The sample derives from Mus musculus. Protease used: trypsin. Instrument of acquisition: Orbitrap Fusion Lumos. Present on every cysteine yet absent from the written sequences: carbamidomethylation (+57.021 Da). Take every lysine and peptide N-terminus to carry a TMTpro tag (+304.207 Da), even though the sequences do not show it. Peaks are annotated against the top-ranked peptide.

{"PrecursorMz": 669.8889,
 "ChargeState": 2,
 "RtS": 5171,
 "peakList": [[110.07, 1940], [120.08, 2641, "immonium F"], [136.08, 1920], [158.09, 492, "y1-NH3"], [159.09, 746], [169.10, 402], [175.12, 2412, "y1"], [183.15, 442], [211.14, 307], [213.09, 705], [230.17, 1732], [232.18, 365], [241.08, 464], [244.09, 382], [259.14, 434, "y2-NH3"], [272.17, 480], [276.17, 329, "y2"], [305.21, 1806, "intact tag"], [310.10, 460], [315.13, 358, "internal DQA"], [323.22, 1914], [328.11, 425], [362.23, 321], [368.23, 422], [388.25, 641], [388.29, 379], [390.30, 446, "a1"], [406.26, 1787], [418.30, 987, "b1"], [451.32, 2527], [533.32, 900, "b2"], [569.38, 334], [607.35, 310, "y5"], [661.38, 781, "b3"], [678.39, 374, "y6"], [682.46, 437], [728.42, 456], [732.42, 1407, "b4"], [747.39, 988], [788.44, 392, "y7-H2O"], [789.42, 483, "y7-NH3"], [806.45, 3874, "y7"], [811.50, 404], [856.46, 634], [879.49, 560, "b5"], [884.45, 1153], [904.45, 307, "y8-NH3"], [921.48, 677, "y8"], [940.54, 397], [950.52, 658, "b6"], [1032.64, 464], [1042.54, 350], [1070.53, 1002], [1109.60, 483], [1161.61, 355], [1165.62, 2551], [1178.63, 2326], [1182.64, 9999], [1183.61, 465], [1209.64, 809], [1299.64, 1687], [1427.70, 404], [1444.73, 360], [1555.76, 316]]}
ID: IDQAFALTR (99%)
PTMs: only the fixed ones
Theoretical neutral mass: 1337.7628 Da
Share of listed intensity explained: 31%
Bonds covered: 8 of 8
Protein: Cysteine sulfinic acid decarboxylase (Csad, Q9DBE0)
Observed mass: 1337.763 Da
Residues whose order the peaks leave open: none